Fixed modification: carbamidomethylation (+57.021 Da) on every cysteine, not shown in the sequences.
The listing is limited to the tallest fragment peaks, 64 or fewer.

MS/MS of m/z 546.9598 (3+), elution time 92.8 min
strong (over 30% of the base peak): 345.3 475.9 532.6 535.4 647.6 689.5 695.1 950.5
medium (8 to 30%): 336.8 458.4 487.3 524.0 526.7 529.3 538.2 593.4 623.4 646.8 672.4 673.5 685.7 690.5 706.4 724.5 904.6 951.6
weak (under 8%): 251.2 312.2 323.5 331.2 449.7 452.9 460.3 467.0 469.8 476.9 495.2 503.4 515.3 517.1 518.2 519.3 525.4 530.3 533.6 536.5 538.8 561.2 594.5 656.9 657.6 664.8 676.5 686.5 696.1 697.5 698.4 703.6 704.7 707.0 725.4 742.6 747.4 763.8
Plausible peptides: {"LHPGLK[+43.0058]PEMFDALK": "90%"}
Mods: carbamylation on K6
Formula: C75H119N19O20S
Protein match: L-asparaginase 1 (ansA, P26900)
Location: 210-223
Species: Bacillus subtilis
Precursor neutral mass: 1637.858 Da
Peak identities:
475.9  y8++
950.5  y8
345.3  b6++
689.5  b6
695.1  y12++
672.4  b6-NH3
951.6  y8 M+1
646.8  y11++
593.4  y5
724.5  y6
524.0  b9++
706.4  y6-H2O
458.4  b8++
673.5  b6-NH3 M+1
251.2  b2
518.2  b5
331.2  y3
725.4  y6 M+1
594.5  y5 M+1

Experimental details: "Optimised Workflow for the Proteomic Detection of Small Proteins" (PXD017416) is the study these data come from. The sample comes from Bacillus subtilis subsp. subtilis str. 168. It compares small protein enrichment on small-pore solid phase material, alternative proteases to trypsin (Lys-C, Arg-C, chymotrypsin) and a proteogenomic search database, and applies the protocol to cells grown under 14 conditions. Recorded for this sample: strain: 168 trp+; material: cells; extract: Lys-C digest; method: LTQ Orbitrap Elite, CID. Digest: trypsin. Peptides were fragmented with CID. Fragment m/z values are accurate only to about 0.5.